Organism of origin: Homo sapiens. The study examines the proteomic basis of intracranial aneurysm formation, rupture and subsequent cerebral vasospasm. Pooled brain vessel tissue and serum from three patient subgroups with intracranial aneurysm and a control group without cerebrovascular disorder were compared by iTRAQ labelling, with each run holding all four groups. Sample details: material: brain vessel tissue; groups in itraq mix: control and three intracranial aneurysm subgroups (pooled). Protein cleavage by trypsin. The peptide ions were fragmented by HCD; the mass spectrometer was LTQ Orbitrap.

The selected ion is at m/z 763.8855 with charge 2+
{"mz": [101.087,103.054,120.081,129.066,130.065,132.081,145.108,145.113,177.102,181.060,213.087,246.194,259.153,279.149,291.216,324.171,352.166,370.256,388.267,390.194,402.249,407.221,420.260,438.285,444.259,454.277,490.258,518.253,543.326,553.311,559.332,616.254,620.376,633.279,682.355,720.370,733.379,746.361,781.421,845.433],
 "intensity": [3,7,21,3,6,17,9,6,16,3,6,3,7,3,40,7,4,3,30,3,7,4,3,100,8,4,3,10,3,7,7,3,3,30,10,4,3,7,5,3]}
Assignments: y1 +K(itraq4) (291.22), y2 +F (438.29), y3 +D (553.31), y4 +E (682.36), y5 +V (781.42), b1 +(itraq4)-N (259.15), b2 +M (390.19), b3 +Q (518.25), b4 +D (633.28), b5 +L (746.36), b6 +V (845.43), b4-NH3 (616.25), a3 (490.26), F immonium (120.08)
Top hit: (itraq4)-NMQDLVEDFK(itraq4) (very strong, 99%)
Modifications: an iTRAQ 4-plex tag on the N-terminus and an iTRAQ 4-plex tag on K10
Elemental formula: C61[13C]6H107N15[15N]2O21S
Calculated mass: 1525.7690 Da
Precursor error: -8.2 ppm
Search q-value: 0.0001
Protein match: Keratin, type II cytoskeletal 5 (KRT5, P13647)
Taxon: Homo sapiens
Measured neutral mass: 1525.756 Da
Residues whose order the peaks leave open: none